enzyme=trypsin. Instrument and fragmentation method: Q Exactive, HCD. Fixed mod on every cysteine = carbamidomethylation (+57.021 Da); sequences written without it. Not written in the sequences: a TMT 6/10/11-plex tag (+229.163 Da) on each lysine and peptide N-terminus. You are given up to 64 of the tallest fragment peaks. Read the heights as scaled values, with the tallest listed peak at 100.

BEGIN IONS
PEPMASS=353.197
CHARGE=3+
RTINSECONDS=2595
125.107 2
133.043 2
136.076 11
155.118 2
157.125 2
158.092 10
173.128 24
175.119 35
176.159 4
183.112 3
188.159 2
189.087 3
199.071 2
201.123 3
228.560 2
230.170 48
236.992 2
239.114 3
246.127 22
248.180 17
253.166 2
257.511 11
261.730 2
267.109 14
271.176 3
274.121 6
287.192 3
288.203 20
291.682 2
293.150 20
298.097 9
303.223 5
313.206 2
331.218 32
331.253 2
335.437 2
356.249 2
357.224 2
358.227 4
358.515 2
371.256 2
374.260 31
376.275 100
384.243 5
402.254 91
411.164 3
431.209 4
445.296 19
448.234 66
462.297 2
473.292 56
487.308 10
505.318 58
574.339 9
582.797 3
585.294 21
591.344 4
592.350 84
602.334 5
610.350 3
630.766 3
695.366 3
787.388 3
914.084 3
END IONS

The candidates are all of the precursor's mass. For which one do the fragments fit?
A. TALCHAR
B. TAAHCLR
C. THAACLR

B
Matching b and y ions: 3 for A, 9 for B and 5 for C.

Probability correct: 95%
Ion assignments: [(175.119, "y1"), (288.203, "y2"), (448.234, "y3"), (585.294, "y4"), (293.150, "y4++"), (331.218, "b1"), (402.254, "b2"), (473.292, "b3"), (610.350, "b4"), (158.092, "y1-NH3"), (271.176, "y2-NH3"), (431.209, "y3-NH3"), (384.243, "b2-H2O"), (303.223, "a1"), (374.260, "a2"), (445.296, "a3"), (246.127, "CL-CO internal"), (274.121, "CL internal"), (298.097, "HC internal"), (133.043, "imm C(cam)"), (230.170, "whole tag")]